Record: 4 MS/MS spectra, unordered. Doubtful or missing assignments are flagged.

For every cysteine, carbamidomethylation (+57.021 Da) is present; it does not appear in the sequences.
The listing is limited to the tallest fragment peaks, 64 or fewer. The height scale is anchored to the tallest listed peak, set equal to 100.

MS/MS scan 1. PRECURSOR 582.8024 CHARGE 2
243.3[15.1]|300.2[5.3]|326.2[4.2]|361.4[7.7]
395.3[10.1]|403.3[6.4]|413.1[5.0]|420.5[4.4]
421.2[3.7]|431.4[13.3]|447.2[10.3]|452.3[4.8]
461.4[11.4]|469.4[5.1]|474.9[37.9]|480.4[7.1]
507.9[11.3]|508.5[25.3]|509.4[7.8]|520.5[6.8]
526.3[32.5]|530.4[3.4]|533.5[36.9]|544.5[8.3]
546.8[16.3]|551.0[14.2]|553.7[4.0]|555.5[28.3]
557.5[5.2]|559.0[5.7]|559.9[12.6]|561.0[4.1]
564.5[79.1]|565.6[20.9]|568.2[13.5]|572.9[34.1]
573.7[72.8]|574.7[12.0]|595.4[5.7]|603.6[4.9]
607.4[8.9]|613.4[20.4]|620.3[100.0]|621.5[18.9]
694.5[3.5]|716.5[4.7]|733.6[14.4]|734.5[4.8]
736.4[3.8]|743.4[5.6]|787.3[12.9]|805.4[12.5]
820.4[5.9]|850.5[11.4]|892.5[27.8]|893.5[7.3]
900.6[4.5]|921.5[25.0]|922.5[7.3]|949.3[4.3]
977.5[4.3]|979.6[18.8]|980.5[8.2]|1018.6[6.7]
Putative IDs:
1. ELTSLSPASMK isolated at M+1 0.99
Modified residues: none | Chemical formula: C49H86N12O18S | Calculated monoisotopic mass: 1162.5904 Da | Species: Serendipita vermifera | Order taken from the database: E1-L2, T3-S4, P7-K11
Peak identities: 620.3: y6 | 573.7: precursor-H2O(2+) | 533.5: y5 | 921.5: y9 | 613.4: b6-H2O | 621.5: y6 iso1 | 243.3: b2 | 733.6: y7 | 431.4: b4 | 461.4: y9(2+) | 544.5: b5 | 922.5: y9 iso1 | 403.3: a4 | 734.5: y7 iso1 | 716.5: y7-NH3 | 326.2: b3-H2O

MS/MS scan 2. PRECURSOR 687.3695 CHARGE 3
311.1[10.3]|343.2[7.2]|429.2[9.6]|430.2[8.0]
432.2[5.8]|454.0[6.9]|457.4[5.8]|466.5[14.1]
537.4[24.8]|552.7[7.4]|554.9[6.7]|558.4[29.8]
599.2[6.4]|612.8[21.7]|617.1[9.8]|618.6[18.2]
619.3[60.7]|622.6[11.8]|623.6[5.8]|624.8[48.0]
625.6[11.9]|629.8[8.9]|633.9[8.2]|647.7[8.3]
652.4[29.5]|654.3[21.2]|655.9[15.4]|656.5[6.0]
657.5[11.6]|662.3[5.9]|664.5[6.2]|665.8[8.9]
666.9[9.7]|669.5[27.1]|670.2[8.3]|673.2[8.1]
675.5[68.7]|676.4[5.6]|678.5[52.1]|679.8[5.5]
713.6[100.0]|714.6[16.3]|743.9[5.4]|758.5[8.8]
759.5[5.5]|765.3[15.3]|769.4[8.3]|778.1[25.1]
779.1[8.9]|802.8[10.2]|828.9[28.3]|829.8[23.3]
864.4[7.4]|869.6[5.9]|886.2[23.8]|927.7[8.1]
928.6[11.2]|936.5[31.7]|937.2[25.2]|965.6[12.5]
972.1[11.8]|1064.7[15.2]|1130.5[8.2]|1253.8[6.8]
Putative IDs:
1. TSTDTQ[Deamidated]PARPVFTVTPGKR 0.70
Peak identities: 713.6: y13(2+) | 624.8: y17(3+) | 936.5: y17(2+) | 558.4: y5 | 828.9: y15(2+) | 778.1: y14(2+) | 886.2: y16(2+) | 657.5: y6 | 802.8: b15(2+) | 629.8: y11(2+) or b18(3+) | 758.5: y7 | 552.7: y15(3+) | 343.2: y3-NH3 | 457.4: y4 | 759.5: y7 iso1

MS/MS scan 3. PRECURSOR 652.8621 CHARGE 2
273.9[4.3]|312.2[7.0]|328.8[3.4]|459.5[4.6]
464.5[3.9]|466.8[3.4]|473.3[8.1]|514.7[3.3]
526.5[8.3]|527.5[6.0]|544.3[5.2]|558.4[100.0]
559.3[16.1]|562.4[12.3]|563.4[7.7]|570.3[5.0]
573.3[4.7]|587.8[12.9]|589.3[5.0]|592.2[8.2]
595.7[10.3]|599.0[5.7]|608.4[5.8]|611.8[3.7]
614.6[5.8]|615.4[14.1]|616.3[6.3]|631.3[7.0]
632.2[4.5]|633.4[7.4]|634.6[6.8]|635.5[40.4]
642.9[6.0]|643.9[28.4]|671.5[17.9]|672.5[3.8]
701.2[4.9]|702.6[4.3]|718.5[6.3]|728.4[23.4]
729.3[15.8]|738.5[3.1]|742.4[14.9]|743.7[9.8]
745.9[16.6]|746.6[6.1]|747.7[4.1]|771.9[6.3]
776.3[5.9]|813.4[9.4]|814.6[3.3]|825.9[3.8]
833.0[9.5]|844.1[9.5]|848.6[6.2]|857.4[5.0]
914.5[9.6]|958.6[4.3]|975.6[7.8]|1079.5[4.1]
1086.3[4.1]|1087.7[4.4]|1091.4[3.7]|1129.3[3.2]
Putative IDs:
1. EFLTAAIPASQR isolated at M+1 0.90
Modified residues: none | Chemical formula: C58H94N16O18 | Calculated monoisotopic mass: 1302.6932 Da | Species: Serendipita vermifera | Order taken from the database: F2-T4, P8-R12
Peak identities: 558.4: y5 | 728.4: b7-H2O | 671.5: y6 | 559.3: y5 iso1 | 742.4: y7 | 615.4: b6-H2O | 587.8: y11(2+) | 562.4: b5 | 914.5: y9 or b9 | 813.4: y8 | 473.3: b4-H2O | 633.4: b6 | 616.3: b6-H2O iso1 | 544.3: b5-H2O | 672.5: y6 iso1 | 814.6: y8 iso1

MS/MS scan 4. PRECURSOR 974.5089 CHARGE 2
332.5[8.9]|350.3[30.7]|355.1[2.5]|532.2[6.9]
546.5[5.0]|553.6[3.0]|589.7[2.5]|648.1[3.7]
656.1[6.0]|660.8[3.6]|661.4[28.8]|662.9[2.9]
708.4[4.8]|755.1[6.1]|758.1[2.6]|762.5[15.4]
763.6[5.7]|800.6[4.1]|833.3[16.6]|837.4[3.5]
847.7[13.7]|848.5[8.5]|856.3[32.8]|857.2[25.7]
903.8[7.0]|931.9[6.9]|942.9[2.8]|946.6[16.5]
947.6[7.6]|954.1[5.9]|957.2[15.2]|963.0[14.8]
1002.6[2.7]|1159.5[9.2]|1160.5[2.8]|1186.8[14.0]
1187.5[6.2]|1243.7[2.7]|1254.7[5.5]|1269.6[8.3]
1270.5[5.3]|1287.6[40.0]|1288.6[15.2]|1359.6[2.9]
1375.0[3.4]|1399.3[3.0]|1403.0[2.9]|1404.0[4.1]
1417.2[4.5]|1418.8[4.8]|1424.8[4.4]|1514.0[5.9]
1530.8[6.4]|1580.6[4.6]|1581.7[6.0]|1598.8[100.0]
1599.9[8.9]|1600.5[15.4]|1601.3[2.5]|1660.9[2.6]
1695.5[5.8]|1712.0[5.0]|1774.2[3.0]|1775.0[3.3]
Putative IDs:
1. VHLPVDQGGVLATENQN[Deamidated]R 0.50
2. VHLPVDQGGVLATENQ[Deamidated]NR 0.40
3. VHLPVDQGGVLATEN[Deamidated]QNR 0.10
Species: Serendipita vermifera
Peak identities (top candidate): 1598.8: y15 | 1287.6: y12 | 856.3: y16(2+) | 350.3: b3 | 661.4: b6 or y5 | 833.3: y7 | 946.6: y8 | 762.5: y6 | 1288.6: y12 iso1 | 1186.8: b12 | 847.7: y16-H2O(2+) | 1159.5: y11 | 332.5: b3-H2O | 1599.9: y15 iso1 | 1269.6: b13-H2O or y12-H2O | 947.6: y8 iso1 | 532.2: y4 | 1530.8: b15 | 1581.7: y15-NH3 | 1514.0: b15-NH3 | 763.6: y6 iso1 | 1712.0: y16 | 546.5: b5 | 1160.5: y11 iso1 | 1002.6: b10

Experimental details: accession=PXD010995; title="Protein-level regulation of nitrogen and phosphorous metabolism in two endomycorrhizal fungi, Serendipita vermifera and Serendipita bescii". Taxon: Serendipita vermifera MAFF 305830. For digestion, trypsin was used. Fragment masses are of low resolution, good to about 0.5 m/z.